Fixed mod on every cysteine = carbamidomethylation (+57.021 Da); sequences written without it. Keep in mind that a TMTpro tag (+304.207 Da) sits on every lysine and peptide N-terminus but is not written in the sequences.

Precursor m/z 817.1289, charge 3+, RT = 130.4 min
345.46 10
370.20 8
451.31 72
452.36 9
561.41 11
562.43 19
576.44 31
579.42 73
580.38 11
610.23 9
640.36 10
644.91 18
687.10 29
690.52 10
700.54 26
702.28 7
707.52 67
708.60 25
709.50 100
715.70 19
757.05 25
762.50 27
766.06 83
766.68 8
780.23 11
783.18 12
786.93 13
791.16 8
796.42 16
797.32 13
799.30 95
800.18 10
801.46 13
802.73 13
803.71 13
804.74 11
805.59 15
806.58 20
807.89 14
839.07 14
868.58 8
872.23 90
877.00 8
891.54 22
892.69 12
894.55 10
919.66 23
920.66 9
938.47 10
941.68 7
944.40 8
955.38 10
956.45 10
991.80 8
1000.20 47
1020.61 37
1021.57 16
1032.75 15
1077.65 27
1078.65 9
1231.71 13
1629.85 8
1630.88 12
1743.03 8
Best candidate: TAVWEEGPGGELVIQQK 99%
Modifications: only the fixed ones; Chemical formula: C98[13C]14H179N23[15N]4O33; Error: +5.7 ppm; From protein: GTPase Era, mitochondrial (ERAL1, O75616); Residues: 372-388; Organism: Homo sapiens; Observed mass: 2448.365 Da
Explained peaks: 451.31 is y1 | 579.42 is y2 | 707.52 is y3 | 919.66 is y5 | 1032.75 is y6 | 610.23 is y8 2+ | 687.10 is y10 2+ | 715.70 is y11 2+ | 780.23 is y12 2+ | 576.44 is b3 | 762.50 is b4 | 891.54 is b5 | 1020.61 is b6 | 1077.65 is b7 | 1231.71 is b9 | 644.91 is b10 2+ | 709.50 is b11 2+ | 766.06 is b12 2+ | 1629.85 is b13 | 1743.03 is b14 | 872.23 is b14 2+ | 1000.20 is b16 2+ | 561.41 is y2-H2O | 562.43 is y2-NH3 | 690.52 is y3-NH3 | 700.54 is b11-H2O 2+ | 757.05 is b12-H2O 2+ | 806.58 is b13-H2O 2+ | 452.36 is y1 isotope | 580.38 is y2 isotope | 708.60 is y3 isotope | 892.69 is b5 isotope | 920.66 is y5 isotope | 1021.57 is b6 isotope | 1078.65 is b7 isotope

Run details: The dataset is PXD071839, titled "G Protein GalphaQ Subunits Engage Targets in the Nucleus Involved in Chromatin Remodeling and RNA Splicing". The sample was obtained from Homo sapiens. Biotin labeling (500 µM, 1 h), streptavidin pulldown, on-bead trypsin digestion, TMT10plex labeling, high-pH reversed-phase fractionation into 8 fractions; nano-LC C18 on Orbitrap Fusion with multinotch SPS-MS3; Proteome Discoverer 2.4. Enzymatic digestion was performed using trypsin. Instrument: Orbitrap Fusion; fragmentation: CID. Low-resolution MS/MS; allow 0.5 m/z on fragment masses.